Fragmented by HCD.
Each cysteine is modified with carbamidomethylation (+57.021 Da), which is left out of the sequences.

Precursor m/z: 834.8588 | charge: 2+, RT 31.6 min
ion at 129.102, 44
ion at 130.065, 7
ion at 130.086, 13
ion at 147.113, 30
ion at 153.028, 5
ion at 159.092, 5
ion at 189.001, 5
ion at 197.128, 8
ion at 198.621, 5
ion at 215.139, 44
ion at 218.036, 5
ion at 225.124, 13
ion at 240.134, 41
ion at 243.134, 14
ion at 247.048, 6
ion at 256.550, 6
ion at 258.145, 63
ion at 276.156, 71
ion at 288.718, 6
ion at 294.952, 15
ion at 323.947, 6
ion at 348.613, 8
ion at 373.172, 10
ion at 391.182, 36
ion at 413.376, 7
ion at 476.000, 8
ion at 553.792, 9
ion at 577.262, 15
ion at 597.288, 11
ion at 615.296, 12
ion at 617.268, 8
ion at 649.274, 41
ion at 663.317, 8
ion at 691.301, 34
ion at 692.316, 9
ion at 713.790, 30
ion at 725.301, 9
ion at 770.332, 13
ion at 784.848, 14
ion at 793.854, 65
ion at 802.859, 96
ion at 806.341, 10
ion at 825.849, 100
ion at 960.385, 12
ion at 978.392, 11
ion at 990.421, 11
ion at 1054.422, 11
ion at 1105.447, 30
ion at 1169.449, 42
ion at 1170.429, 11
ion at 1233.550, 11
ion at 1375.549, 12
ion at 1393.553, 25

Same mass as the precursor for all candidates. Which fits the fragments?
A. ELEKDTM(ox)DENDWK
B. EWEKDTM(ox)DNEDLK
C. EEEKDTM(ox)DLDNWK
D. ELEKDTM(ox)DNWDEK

ELEKDTM(ox)DNWDEK, listed as D. Matched fragment ions of the b and y series: 11 for A, 2 for B, 2 for C and 15 for D.

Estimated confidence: confident
Peak labels: 129.10 = y(1)-H2O+, 130.09 = y(1)-NH3+, 147.11 = y(1)+, 159.09 = imm. W, 215.14 = a(2)+, 225.12 = b(2)-H2O+, 243.13 = b(2)+, 258.15 = y(2)-H2O+, 276.16 = y(2)+, 373.17 = y(3)-H2O+, 391.18 = y(3)+, 577.26 = y(4)+, 597.29 = b(5)-H2O+, 615.30 = b(5)+, 617.27 = y(10)-CH4SO++, 649.27 = y(10)++, 691.30 = y(5)+, 713.79 = y(11)++, 770.33 = y(12)++, 802.86 = p-CH4SO++, 806.34 = y(6)+, 825.85 = p-H2O++, 960.39 = b(8)-H2O+, 978.39 = b(8)+, 990.42 = y(8)-CH4SO+, 1054.42 = y(8)+, 1105.45 = y(9)-CH4SO+, 1169.45 = y(9)+, 1375.55 = b(11)-H2O+, 1393.55 = b(11)+